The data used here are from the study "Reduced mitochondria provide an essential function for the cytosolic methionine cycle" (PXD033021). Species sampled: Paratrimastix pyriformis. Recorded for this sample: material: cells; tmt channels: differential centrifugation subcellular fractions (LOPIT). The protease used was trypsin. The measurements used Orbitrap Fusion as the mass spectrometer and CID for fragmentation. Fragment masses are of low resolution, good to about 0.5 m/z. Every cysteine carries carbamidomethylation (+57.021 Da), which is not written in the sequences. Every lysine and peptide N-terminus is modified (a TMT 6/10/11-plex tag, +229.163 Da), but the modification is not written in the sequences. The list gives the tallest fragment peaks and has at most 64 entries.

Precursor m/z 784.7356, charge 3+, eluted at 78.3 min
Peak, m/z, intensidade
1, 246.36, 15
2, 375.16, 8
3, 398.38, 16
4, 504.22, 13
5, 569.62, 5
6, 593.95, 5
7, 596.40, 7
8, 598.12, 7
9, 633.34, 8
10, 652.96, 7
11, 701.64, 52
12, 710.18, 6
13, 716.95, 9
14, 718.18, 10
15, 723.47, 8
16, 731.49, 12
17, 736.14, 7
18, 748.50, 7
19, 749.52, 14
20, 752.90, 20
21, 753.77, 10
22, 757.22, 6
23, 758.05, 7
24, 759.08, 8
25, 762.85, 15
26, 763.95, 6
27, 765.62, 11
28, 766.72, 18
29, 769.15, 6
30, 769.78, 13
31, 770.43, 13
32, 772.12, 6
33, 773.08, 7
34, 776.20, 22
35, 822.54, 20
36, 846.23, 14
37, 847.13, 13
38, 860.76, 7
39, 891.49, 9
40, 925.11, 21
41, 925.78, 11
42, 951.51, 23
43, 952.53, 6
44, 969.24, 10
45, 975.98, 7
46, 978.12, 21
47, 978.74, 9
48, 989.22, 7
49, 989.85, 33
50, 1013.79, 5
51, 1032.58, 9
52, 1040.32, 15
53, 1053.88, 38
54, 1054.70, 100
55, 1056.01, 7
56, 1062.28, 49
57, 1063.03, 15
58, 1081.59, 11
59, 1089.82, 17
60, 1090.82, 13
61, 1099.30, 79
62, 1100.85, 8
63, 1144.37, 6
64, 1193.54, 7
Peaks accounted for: y2 at 246.36, y3 at 375.16, b2 at 398.38, y4 at 504.22, b4 at 596.40, y5 at 633.34, y11^2 at 701.64, b11^2 at 731.49, b6 at 822.54, b13^2 at 860.76, y7 at 891.49, b14^2 at 925.11, b7 at 951.51, b7 iso1 at 952.53, y16-H2O^2 at 969.24, y16^2 at 978.12, b15^2 at 989.85, y17^2 at 1013.79, b16^2 at 1053.88, b17^2 at 1089.82
Putative peptide: PAPTPEEIQLREEEEEAR, 0.99
Elemental formula: C97[13C]4H163N26[15N]O37
Matched intensity: 35%
Bonds covered: 11 of 17
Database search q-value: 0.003
Protein match: ARM repeat superfamily protein (PAPYR_868, A0ABQ8UY07)
Taxon: Paratrimastix pyriformis
Observed mass: 2351.185 Da
Stretches of unproven order: P3-T4, P5-E6, I8-R11